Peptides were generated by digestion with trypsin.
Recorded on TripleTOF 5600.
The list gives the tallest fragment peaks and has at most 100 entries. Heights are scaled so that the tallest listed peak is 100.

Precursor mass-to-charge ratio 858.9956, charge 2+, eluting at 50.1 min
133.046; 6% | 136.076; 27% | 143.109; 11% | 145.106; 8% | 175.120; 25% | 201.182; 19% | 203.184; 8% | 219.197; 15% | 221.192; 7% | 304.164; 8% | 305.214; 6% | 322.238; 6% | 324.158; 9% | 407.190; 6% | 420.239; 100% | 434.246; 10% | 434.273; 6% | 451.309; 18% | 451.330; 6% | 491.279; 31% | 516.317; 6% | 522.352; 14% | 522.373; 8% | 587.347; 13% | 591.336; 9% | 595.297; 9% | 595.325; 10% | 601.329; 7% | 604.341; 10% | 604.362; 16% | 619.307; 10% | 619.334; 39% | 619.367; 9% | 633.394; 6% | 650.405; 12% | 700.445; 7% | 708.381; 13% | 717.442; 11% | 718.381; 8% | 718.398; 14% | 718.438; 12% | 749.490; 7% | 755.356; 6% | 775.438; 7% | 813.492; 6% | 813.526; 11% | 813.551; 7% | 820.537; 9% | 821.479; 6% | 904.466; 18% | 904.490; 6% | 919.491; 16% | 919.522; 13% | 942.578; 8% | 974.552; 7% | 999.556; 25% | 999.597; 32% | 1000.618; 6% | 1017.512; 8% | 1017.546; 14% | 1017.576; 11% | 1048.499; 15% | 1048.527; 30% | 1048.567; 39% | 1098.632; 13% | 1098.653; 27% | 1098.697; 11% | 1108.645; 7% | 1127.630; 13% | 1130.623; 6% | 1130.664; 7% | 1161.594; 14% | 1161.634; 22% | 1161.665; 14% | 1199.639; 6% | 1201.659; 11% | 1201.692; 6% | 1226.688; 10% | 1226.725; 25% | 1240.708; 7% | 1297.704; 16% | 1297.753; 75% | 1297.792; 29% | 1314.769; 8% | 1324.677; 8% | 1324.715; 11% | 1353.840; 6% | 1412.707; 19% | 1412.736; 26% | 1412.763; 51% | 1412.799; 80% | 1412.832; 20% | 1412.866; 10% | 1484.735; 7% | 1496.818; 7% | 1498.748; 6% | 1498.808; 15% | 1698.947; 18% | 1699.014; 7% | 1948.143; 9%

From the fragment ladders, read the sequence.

Precursor (2+) at m/z 858.9956: neutral mass 1715.977 Da.

In the y series, reading runs from the C-terminus and begins at water plus a proton (19.018):
y1 175.120: +156.102 = R
y2 304.164: +129.044 = E
y4 516.317: +212.153 = perhaps L/I + V (order unknown)
y5 587.347: +71.030 = A
y6 700.445: +113.098 = L/I
y7 813.526: +113.081 = L/I
y8 942.578: +129.052 = E
y9 999.597: +57.019 = G
y10 1098.653: +99.056 = V
y11 1226.725: +128.072 = Q
y12 1297.753: +71.028 = A
Whole peptide (MH+) minus the last y ion: 419.23 = D with the terminal +304.21

Start at 1.007 (a proton) and follow the b series from the N-terminus:
b1 420.239: +419.232 = D with the terminal +304.21
b2 491.279: +71.040 = A
b3 619.334: +128.055 = Q
b4 718.398: +99.064 = V
b5 775.438: +57.040 = G
b6 904.466: +129.028 = E
b7 1017.546: +113.080 = L/I
b8 1130.623: +113.077 = L/I
b9 1201.659: +71.036 = A

These steps get as far as [iTRAQ8plex]-DAQVGELLA(212.153 Da)ER, leaving the gaps open. Mass does not tell L from I, so L stands for either.

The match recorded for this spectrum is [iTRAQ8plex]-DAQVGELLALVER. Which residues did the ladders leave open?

The gap of 212.153 is LV, calculated 212.152.
Calculated mass 1715.972 Da; observed 1715.977 Da.

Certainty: near certain
Peak assignments: 175.120 -> y1, 304.164 -> y2, 516.317 -> y4, 587.347 -> y5, 700.445 -> y6, 813.526 -> y7, 942.578 -> y8, 999.597 -> y9, 1098.653 -> y10, 1226.725 -> y11, 1297.753 -> y12, 420.239 -> b1, 491.279 -> b2, 619.334 -> b3, 718.398 -> b4, 775.438 -> b5, 904.466 -> b6, 1017.546 -> b7, 1130.623 -> b8, 1201.659 -> b9, 1314.769 -> b10, 601.329 -> b3-H2O, 999.556 -> b7-H2O, 591.336 -> a3, 305.214 -> tag ion